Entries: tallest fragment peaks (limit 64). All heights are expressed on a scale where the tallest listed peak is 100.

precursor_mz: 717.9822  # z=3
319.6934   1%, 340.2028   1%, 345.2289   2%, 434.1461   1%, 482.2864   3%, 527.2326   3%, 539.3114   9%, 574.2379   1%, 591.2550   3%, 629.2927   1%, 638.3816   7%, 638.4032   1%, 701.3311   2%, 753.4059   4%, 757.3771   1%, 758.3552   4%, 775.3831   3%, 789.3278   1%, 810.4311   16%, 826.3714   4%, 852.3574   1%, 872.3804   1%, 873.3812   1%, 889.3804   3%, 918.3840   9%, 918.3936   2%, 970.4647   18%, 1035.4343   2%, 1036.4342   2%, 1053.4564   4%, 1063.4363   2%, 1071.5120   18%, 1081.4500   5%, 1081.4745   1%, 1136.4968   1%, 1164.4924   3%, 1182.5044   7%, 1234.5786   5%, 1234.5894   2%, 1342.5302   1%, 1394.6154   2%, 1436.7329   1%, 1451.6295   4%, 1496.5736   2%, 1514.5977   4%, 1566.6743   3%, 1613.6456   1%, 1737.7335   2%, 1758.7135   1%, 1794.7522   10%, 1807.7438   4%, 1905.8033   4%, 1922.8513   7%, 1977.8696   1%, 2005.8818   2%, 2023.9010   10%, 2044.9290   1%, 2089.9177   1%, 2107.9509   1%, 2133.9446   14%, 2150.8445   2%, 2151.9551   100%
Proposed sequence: GATKGGNDGC(cam)YTC(cam)GDVGHVAR
Probability: 99%
Molecular formula: C85H134N30O32S2
Mass error: +1.2 ppm
Intensity explained: 82%
Order not shown by the fragments: G1-A2, G6-N7, V19-R21
Annotated peaks:
| m/z | ion |
|---|---|
| 345.2289 | y3 |
| 482.2864 | y4 |
| 539.3114 | y5 |
| 638.3816 | y6 |
| 319.6934 | y6++ |
| 753.4059 | y7 |
| 810.4311 | y8 |
| 970.4647 | y9 |
| 1071.5120 | y10 |
| 1234.5786 | y11 |
| 1394.6154 | y12 |
| 1451.6295 | y13 |
| 1566.6743 | y14 |
| 1737.7335 | y16 |
| 1794.7522 | y17 |
| 1922.8513 | y18 |
| 2023.9010 | y19 |
| 701.3311 | b8 |
| 758.3552 | b9 |
| 918.3840 | b10 |
| 1081.4500 | b11 |
| 1182.5044 | b12 |
| 1342.5302 | b13 |
| 1514.5977 | b15 |
| 1613.6456 | b16 |
| 1807.7438 | b18 |
| 1905.8033 | y18-NH3 |
| 2005.8818 | y19-H2O |
| 340.2028 | b4-H2O |
| 1063.4363 | b11-H2O |
| 1164.4924 | b12-H2O |
| 1496.5736 | b15-H2O |
| 1053.4564 | a11 |
| 2151.9551 | parent |

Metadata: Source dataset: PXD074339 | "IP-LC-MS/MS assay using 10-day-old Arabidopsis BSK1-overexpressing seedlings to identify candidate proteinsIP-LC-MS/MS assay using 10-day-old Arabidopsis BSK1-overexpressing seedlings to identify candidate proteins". Organism(s): Arabidopsis thaliana. Recorded for this sample: material: seedlings; time: 10 days; extract: anti-GFP immunoprecipitation. The protease here was trypsin. Peptides were fragmented with CID and the spectra were recorded on timsTOF Pro.